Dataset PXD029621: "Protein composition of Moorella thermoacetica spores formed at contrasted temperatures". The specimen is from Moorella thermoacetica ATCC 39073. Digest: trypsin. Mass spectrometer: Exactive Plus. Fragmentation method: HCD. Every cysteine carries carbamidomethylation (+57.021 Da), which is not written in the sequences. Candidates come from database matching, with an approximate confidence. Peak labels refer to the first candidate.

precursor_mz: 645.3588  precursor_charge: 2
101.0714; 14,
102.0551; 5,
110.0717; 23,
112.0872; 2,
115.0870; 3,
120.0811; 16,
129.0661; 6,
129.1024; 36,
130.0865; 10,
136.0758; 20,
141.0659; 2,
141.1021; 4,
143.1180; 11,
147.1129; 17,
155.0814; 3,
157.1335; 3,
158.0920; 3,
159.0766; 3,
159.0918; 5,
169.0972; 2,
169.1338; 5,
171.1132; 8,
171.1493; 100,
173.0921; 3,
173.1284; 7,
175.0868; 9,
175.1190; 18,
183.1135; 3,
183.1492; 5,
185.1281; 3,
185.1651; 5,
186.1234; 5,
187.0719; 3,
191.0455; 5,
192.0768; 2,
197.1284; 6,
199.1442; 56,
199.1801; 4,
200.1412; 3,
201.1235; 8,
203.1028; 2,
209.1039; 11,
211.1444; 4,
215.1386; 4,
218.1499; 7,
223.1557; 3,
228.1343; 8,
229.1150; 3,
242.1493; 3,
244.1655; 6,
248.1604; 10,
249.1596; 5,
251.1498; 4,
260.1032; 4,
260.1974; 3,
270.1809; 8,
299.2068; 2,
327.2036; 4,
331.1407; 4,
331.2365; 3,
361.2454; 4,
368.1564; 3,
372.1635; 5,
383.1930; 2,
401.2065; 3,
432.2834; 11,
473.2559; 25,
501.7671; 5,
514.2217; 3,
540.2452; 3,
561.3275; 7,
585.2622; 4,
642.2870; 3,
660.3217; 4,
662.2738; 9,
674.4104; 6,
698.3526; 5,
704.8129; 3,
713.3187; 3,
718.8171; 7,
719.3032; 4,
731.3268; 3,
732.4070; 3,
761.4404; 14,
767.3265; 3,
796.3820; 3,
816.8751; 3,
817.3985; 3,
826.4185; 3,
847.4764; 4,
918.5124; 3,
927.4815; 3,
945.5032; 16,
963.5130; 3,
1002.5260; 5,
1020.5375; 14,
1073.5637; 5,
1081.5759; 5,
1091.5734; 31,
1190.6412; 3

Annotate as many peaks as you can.
internal-AG-CO 101.0714
imm E 102.0551
internal-AG 129.0661
y1-H2O 129.1024
y1-NH3 130.0865
internal-VA-CO 143.1180
y1 147.1129
internal-AL-CO 157.1335
imm W 159.0918
internal-VA 171.1132
a2 171.1493
internal-SL-CO 173.1284
internal-SL-H2O 183.1135
internal-AL 185.1281
internal-LT-H2O 197.1284
b2 199.1442
internal-SL 201.1235
internal-LT 215.1386
internal-VAG 228.1343
y2 248.1604
internal-GW(+15.99) 260.1032
b3 270.1809
a4 299.2068
b4 327.2036
internal-AGW(+15.99) 331.1407
y3 361.2454
internal-SLEA 401.2065
y4 432.2834
y8-H2O^2 473.2559
y9-H2O^2 501.7671
y5 561.3275
y6 674.4104
y7 761.4404
y8-H2O 945.5032
y8 963.5130
y9-H2O 1002.5260
y9 1020.5375
y10-H2O 1073.5637
y10 1091.5734
y11 1190.6412

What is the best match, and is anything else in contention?
VVAGW(+15.99)SLEALTK
Estimated confidence: 90%

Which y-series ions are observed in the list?
y1, y2, y3, y4, y5, y6, y7, y8, y9, y10 and y11.